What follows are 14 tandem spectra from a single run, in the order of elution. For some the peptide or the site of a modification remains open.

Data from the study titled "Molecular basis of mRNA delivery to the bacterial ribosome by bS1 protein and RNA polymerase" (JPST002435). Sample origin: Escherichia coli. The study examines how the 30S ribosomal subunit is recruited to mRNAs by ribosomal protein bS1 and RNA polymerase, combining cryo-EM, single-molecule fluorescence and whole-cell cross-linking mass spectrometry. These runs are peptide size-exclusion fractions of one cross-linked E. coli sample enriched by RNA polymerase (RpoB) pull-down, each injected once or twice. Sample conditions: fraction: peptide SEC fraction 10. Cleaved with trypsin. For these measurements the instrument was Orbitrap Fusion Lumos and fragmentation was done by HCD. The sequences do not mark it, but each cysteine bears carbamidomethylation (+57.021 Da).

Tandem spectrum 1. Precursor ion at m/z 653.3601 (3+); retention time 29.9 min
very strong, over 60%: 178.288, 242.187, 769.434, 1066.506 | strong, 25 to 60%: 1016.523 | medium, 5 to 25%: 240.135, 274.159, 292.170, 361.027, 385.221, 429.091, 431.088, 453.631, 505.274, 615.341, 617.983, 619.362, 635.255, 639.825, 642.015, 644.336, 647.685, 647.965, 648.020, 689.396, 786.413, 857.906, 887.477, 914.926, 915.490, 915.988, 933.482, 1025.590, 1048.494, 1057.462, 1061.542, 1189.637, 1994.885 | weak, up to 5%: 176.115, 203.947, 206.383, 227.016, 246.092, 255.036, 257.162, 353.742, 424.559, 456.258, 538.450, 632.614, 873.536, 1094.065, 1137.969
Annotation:
m/z 769.43: y7
m/z 1061.54: b10
m/z 648.02: p-17^3+ M+1
m/z 385.22: y7^2+
m/z 915.99: y17^2+ M+1
m/z 915.49: y17^2+
m/z 933.48: b9
m/z 647.69: p-17^3+
m/z 615.34: y11^2+
m/z 1025.59: y9
m/z 786.41: b8
m/z 1189.64: b11
m/z 456.26: y4-17
Peptide: KGSSLQQGFQKPAQAVNR[Methyl] (35%)

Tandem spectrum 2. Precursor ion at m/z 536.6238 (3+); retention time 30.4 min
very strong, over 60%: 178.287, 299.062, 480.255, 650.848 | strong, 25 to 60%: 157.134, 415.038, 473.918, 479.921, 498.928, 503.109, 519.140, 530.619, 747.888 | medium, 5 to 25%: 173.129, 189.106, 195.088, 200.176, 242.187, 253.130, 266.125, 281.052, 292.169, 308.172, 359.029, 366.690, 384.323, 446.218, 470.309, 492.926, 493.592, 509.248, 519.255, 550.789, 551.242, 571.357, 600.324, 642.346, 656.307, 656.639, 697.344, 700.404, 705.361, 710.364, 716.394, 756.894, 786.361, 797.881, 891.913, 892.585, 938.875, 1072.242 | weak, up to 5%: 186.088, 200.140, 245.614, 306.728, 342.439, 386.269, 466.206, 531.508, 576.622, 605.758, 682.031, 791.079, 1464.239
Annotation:
m/z 650.85: y11^2+
m/z 480.26: y12^3+ M+1
m/z 479.92: y12^3+
m/z 530.62: p-18^3+
m/z 498.93: y13^3+
m/z 747.89: y13^2+
m/z 600.32: y10^2+
m/z 571.36: y5
m/z 519.26: b9^2+
m/z 308.17: b3
m/z 470.31: y4
m/z 550.79: y9^2+
m/z 710.36: b13^2+
Peptide: IGHTVEREDTPAIR[Methyl] (90%)
Calculated monoisotopic mass: 1606.8427 Da | Mass error: +4.3 ppm

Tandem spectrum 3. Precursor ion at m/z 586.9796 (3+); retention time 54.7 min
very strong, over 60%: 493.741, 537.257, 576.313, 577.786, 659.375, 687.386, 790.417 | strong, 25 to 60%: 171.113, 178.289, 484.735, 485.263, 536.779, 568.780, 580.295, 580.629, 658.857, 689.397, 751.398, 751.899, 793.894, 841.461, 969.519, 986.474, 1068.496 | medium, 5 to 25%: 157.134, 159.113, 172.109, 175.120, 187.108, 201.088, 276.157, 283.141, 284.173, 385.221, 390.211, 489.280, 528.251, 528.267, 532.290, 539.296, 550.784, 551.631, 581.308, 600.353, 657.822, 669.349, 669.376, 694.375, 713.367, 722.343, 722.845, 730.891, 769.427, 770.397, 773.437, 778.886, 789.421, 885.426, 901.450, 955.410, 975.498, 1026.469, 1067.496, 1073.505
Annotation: nothing assigned
Peptide: not identified

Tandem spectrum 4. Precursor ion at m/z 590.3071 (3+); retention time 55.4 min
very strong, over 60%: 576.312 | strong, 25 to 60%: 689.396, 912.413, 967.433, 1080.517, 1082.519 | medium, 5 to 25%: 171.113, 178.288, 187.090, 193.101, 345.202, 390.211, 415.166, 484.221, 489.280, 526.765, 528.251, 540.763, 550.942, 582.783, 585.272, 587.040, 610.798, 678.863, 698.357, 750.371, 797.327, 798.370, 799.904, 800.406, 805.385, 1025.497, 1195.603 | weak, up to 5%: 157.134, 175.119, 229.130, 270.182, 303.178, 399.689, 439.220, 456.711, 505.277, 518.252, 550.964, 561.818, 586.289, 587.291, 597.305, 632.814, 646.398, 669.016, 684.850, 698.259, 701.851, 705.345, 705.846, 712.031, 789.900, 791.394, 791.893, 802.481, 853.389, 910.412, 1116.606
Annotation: nothing assigned
Peptide: not identified

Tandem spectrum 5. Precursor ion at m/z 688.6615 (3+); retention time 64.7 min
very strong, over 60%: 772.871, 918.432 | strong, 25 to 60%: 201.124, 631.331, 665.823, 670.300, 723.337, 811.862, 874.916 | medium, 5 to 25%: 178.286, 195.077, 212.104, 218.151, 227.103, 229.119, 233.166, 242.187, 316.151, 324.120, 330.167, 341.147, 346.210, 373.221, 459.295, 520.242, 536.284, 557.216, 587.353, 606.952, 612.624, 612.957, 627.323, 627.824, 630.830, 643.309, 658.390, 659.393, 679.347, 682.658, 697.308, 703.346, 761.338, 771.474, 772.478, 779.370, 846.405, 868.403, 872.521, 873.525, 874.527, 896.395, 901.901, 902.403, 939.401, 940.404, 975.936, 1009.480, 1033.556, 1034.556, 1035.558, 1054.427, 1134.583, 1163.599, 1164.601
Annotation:
m/z 918.43: y17^2+
m/z 772.87: y14^2+
m/z 723.34: y13^2+
m/z 201.12: a2
m/z 874.92: y16^2+
m/z 665.82: y12^2+
m/z 229.12: b2
m/z 846.41: y15^2+
m/z 682.66: p-18^3+
m/z 612.96: y17^3+ M+1
m/z 212.10: int NP
m/z 612.62: y17^3+
m/z 520.24: b5
m/z 316.15: b3
Peptide: DLSGFVDGTE[Methyl]NPAGEETRR (10%) or DLSGFVDGTENPAGE[Methyl]ETRR (10%) or DLSGFVDGTENPAGEE[Methyl]TRR (10%) or DLSGFVDGTENPAGEETR[Methyl]R (5%)

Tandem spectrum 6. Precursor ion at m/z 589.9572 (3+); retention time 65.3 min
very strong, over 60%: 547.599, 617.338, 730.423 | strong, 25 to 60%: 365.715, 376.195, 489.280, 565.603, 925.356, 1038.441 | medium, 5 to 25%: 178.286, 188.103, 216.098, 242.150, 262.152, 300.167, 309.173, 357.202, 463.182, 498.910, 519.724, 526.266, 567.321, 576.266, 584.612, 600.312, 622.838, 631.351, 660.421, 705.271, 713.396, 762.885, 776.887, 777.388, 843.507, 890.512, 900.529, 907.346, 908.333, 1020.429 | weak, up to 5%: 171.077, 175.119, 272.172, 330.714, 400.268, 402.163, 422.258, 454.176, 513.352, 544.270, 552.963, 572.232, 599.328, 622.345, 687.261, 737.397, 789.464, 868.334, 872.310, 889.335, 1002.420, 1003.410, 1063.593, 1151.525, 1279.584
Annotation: nothing assigned
Peptide: no reliable match

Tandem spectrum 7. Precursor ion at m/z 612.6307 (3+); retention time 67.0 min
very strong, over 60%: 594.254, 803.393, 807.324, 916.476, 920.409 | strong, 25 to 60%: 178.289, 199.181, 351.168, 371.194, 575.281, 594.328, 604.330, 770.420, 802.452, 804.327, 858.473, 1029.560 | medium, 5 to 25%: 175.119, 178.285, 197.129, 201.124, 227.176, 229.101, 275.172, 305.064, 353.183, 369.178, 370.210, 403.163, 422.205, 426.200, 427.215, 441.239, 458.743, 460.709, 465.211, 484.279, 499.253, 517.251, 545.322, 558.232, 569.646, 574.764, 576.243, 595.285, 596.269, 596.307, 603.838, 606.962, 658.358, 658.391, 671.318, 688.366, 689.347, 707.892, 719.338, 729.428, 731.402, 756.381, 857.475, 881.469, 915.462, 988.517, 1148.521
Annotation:
m/z 803.39: y8
m/z 807.32: b8
m/z 916.48: y9
m/z 920.41: b9
m/z 575.28: y6
m/z 1029.56: y10
m/z 606.96: p-17^3+
m/z 688.37: y7
m/z 275.17: y3
m/z 458.74: y9^2+
m/z 1148.52: b11
Peptide: ASNQGEPVILDINADAGK, carrying an aluminium ion in place of three protons (+23.958 Da) at an undetermined site (40%)

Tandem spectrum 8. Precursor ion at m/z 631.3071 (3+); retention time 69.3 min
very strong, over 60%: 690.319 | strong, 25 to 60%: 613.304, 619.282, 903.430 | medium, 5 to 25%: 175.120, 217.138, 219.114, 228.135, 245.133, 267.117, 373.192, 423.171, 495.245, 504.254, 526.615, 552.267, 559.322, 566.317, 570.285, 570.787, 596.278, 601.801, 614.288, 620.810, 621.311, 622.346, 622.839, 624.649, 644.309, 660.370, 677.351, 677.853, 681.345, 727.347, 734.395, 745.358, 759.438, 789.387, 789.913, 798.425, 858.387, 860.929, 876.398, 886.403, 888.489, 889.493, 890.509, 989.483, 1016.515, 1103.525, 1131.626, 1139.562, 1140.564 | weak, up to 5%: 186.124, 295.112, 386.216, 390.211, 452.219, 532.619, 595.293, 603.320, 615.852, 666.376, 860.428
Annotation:
m/z 690.32: y7
m/z 619.28: y6
m/z 903.43: y9
m/z 876.40: b7
m/z 789.39: y8
m/z 1103.53: b9
m/z 504.25: y5
m/z 745.36: b6
m/z 217.14: a2
m/z 989.48: b8
m/z 1016.52: y10
m/z 644.31: b5
m/z 858.39: b7-18
m/z 228.14: int LN
m/z 245.13: b2
m/z 727.35: b6-18
m/z 373.19: b3
m/z 175.12: y1
m/z 886.40: y9-17
m/z 452.22: y9^2+
m/z 390.21: y4
Peptide: MIQE[Methyl]QTMLNVADNSGAR (85%)
Calculated monoisotopic mass: 1890.8928 Da | Mass error: +3.5 ppm

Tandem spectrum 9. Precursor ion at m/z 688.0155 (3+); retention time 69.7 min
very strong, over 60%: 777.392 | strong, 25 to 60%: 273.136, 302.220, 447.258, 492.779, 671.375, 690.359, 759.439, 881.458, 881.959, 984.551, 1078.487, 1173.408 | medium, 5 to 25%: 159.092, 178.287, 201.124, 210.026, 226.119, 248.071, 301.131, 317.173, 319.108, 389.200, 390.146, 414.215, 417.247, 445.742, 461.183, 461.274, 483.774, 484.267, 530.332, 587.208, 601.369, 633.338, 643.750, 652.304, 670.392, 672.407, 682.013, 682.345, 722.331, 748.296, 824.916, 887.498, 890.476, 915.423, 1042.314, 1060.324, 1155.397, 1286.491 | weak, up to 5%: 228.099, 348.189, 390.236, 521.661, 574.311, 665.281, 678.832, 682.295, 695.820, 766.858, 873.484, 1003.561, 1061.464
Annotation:
m/z 492.78: y9^2+
m/z 1078.49: b8
m/z 759.44: y7
m/z 881.96: y15^2+ M+1
m/z 302.22: y2
m/z 881.46: y15^2+
m/z 273.14: a2
m/z 984.55: y9
m/z 601.37: y5
m/z 301.13: b2
m/z 672.41: y6
m/z 824.92: y14^2+
m/z 682.35: p-17^3+
m/z 915.42: b7
m/z 159.09: immonium W
m/z 530.33: y4
m/z 887.50: y8
m/z 226.12: int PQ
m/z 414.22: b3
m/z 652.30: b10^2+
m/z 417.25: y3
m/z 682.01: p-18^3+
m/z 483.77: y9-18^2+
m/z 484.27: y9-17^2+
m/z 722.33: b12-18^2+
m/z 695.82: b11^2+
m/z 574.31: y10^2+
m/z 1061.46: b8-17
m/z 766.86: b13^2+
Peptide: NWIDKEEYPQSAAIDLR[Methyl] (85%)
Calculated monoisotopic mass: 2061.0167 Da | Mass error: +3.9 ppm

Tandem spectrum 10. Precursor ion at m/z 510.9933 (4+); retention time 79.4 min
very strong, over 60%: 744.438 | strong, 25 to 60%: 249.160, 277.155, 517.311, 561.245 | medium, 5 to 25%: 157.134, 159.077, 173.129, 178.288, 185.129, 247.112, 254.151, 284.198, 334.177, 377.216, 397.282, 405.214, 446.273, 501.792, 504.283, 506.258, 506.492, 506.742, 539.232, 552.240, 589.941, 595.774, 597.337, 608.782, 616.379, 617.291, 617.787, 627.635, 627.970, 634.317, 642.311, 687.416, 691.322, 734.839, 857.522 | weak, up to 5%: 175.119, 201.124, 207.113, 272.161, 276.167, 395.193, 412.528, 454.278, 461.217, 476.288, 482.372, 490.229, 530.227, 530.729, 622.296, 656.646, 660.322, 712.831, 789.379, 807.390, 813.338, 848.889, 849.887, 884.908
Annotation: nothing assigned
Peptide: no peptide assigned

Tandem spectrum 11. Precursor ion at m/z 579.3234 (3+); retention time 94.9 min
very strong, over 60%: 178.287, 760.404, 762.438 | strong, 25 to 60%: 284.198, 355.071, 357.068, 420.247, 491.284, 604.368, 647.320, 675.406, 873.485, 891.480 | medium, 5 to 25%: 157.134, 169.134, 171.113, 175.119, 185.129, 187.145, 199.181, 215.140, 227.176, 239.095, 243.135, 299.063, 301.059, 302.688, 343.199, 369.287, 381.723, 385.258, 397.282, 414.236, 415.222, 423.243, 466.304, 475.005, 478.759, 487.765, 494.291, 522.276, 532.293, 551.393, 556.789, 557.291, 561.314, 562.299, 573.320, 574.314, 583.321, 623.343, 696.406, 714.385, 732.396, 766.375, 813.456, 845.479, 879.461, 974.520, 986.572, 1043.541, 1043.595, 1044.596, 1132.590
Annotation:
m/z 762.44: y8
m/z 491.28: y5
m/z 604.37: y6
m/z 891.48: y9
m/z 420.25: y4
m/z 675.41: y7
m/z 732.40: b6
m/z 573.32: p-18^3+
m/z 845.48: b7
m/z 414.24: b7-18^2+
m/z 487.77: b8^2+
m/z 522.28: b9-18^2+
m/z 974.52: b8
m/z 478.76: b8-18^2+
m/z 623.34: b11^2+
m/z 714.39: b6-18
m/z 1132.59: b10
m/z 302.69: y6^2+
m/z 381.72: y8^2+
m/z 343.20: int SALA
m/z 423.24: b7^2+
m/z 1043.54: b9-18
Peptide: E[Methyl]KIFEALESALATATK (20%) or EKIFE[Methyl]ALESALATATK (20%)

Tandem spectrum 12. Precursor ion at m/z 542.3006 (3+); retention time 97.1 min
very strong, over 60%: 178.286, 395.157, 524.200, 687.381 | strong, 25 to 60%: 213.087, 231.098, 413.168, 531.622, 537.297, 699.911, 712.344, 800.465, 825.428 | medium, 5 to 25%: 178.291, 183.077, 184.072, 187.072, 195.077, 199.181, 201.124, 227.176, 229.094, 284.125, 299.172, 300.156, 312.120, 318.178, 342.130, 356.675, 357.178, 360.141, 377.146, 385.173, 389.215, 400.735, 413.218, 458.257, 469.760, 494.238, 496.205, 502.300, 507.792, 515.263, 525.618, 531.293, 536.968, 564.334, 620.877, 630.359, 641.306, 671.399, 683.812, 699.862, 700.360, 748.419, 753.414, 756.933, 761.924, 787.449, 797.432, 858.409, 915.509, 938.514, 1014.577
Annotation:
m/z 687.38: y6
m/z 712.34: b6
m/z 825.43: b7
m/z 800.47: y7
m/z 502.30: y4
m/z 357.18: int QDL
m/z 630.36: y5
m/z 389.22: y3
m/z 413.22: b7^2+
m/z 356.68: b6^2+
m/z 641.31: b5
m/z 494.24: b4
m/z 469.76: b8^2+
m/z 797.43: a7
m/z 400.74: y7^2+
m/z 938.51: b8
m/z 318.18: y2
m/z 299.17: int LGQ
Peptide: HQDLFAILGQLAE[Methyl]R (85%)
Calculated monoisotopic mass: 1623.8733 Da | Mass error: +4.1 ppm

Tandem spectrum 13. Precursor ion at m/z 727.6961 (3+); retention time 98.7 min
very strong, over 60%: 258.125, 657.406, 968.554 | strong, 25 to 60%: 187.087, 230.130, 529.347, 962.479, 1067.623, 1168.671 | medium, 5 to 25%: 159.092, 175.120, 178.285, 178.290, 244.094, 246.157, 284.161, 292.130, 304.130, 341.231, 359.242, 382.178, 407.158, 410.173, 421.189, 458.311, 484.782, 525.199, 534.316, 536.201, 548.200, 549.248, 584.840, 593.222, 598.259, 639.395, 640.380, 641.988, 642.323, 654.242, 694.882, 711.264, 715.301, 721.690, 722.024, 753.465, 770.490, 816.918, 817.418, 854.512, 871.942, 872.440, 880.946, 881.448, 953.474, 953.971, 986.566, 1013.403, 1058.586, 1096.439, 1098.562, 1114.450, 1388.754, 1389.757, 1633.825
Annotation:
m/z 258.13: b2
m/z 968.55: y9
m/z 657.41: y6
m/z 962.48: y17^2+
m/z 230.13: a2
m/z 529.35: y5
m/z 1168.67: y11
m/z 1067.62: y10
m/z 640.38: y6-17
m/z 881.45: y16^2+ M+1
m/z 359.24: y3
m/z 292.13: int YQ
m/z 421.19: b3
m/z 880.95: y16^2+
m/z 1013.40: b8
m/z 642.32: y17^3+ M+1
m/z 817.42: y15^2+ M+1
m/z 1096.44: b9-18
m/z 458.31: y4
m/z 722.02: p-17^3+
m/z 407.16: int YQD
m/z 953.97: y17-17^2+
m/z 872.44: y16-17^2+
m/z 1114.45: b9
m/z 1389.76: y13 M+1
m/z 1388.75: y13
m/z 854.51: y8-17
m/z 534.32: y10^2+
m/z 175.12: y1
m/z 816.92: y15^2+
m/z 641.99: y17^3+
m/z 246.16: y2
m/z 484.78: y9^2+
m/z 953.47: y17-18^2+
m/z 159.09: immonium W
m/z 721.69: p-18^3+
m/z 536.20: int YQDE
m/z 753.47: y7-17
m/z 770.49: y7
m/z 549.25: b4
m/z 244.09: int QD
m/z 694.88: y13^2+
m/z 871.94: y16-18^2+
m/z 584.84: y11^2+
m/z 341.23: y3-18
Peptide: AWYQDEGYTVD[Dehydrated]TIQAVLAR (60%) or AWYQDEGYTVDT[Dehydrated]IQAVLAR (30%)

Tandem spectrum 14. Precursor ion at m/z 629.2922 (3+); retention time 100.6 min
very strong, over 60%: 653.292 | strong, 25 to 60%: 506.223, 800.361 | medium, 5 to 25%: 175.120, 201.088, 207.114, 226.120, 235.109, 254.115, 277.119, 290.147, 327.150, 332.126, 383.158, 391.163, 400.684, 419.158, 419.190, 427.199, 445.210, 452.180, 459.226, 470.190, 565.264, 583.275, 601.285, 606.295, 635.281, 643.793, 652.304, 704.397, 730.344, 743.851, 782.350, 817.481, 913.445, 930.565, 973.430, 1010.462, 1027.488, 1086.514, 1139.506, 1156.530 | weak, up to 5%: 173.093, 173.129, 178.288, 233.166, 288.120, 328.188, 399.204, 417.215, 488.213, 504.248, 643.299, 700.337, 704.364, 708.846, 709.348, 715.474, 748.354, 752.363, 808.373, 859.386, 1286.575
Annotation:
m/z 653.29: y5
m/z 800.36: y6
m/z 506.22: y4
m/z 201.09: b2
m/z 1086.51: b10
m/z 383.16: b4
m/z 565.26: b6-18
m/z 635.28: y5-18
m/z 782.35: y6-18
m/z 452.18: b5-18
m/z 470.19: b5
m/z 743.85: y12-17^2+
m/z 583.28: b6
m/z 327.15: y5^2+
m/z 730.34: b7
m/z 652.30: y10^2+
m/z 643.79: y10-17^2+
m/z 1027.49: y8
m/z 1139.51: y9-17
m/z 419.19: y3
m/z 290.15: y2
m/z 254.12: b3-18
m/z 175.12: y1
m/z 277.12: int FE
m/z 400.68: y6^2+
m/z 913.45: y7
m/z 391.16: int FEN
m/z 459.23: int E[Dehydrated]SLF
m/z 1010.46: y8-17
m/z 235.11: int FS
m/z 207.11: int FS-28
m/z 973.43: b9
m/z 1156.53: y9
m/z 488.21: y4-18
m/z 504.25: int LFEN
m/z 752.36: y12^2+
m/z 709.35: y11^2+ M+1
m/z 173.09: a2
m/z 708.85: y11^2+
m/z 700.34: y11-17^2+
m/z 643.30: y10-18^2+
m/z 859.39: b8
m/z 1286.58: y10-17
Peptide: EAAE[Dehydrated]SLFENLFFSEDR (55%) or EAAES[Dehydrated]LFENLFFSEDR (25%) or E[Dehydrated]AAESLFENLFFSEDR (5%)